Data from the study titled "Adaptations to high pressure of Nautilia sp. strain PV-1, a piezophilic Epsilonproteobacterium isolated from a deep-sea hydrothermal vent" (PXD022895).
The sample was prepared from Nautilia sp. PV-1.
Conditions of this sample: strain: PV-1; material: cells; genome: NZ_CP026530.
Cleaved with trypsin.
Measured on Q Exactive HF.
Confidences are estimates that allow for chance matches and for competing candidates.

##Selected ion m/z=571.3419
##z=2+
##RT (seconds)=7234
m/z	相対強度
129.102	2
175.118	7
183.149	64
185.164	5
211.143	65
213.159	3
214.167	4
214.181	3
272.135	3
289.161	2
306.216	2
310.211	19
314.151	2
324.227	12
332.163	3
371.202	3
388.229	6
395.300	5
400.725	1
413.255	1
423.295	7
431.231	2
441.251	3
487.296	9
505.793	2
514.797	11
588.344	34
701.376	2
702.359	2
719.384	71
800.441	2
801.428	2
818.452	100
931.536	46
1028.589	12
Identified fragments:
  175.118 y1
  183.149 a2
  185.164 int IV-CO
  211.143 b2
  213.159 int IV
  272.135 y2-NH3
  289.161 y2
  306.216 b3-H2O
  310.211 int PIV
  314.151 int VMT-H2O
  324.227 b3
  332.163 int VMT
  371.202 y3-NH3
  388.229 y3
  395.300 a4
  400.725 y7-H2O²⁺
  423.295 b4
  431.231 int VMTV
  441.251 int PIVM
  487.296 y4
  505.793 y9-H2O²⁺
  514.797 y9²⁺
  588.344 y5
  701.376 y6-H2O
  702.359 y6-NH3
  719.384 y6
  800.441 y7-H2O
  801.428 y7-NH3
  818.452 y7
  931.536 y8
  1028.589 y9
Match: LPIVMTVVNR [very high, 99%]
PTMs: none; Calculated monoisotopic mass: 1140.6689 Da; Precursor mass error: +0.3 ppm; Explained intensity: 98%; Bonds covered: 9 of 9; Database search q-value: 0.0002; Source protein: Pyruvate synthase subunit PorA (NAMH_0242, B9L7Q8); Location: 106-115; Neutral mass: 1140.669 Da; Order taken from the database: none